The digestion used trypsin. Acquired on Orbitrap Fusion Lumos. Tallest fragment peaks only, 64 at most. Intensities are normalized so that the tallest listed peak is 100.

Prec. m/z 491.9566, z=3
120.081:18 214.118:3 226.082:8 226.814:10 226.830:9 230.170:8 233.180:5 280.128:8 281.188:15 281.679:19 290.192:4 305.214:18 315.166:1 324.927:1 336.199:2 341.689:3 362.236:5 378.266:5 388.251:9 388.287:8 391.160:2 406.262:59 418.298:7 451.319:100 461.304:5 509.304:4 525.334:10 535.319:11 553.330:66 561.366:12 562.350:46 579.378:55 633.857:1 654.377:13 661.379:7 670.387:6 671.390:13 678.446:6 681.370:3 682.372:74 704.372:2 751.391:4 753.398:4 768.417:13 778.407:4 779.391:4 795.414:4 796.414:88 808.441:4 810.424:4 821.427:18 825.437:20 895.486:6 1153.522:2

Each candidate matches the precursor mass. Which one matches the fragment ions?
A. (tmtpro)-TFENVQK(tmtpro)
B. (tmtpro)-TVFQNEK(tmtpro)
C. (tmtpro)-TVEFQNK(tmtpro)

Which one? A, (tmtpro)-TFENVQK(tmtpro).

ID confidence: 99%
Matched peaks: imm F (120.08), internal NV (214.12), y2-17^2 (281.68), y2^2 (290.19), cleaved tag (305.21), a1 (378.27), internal FEN (391.16), b1 (406.26), y1 (451.32), a2 (525.33), b2-18 (535.32), b2 (553.33), y2-18 (561.37), y2-17 (562.35), y2 (579.38), a3 (654.38), y3 (678.45), b3 (682.37), a4 (768.42), b4-18 (778.41), b4-17 (779.39), b4 (796.41), b5 (895.49)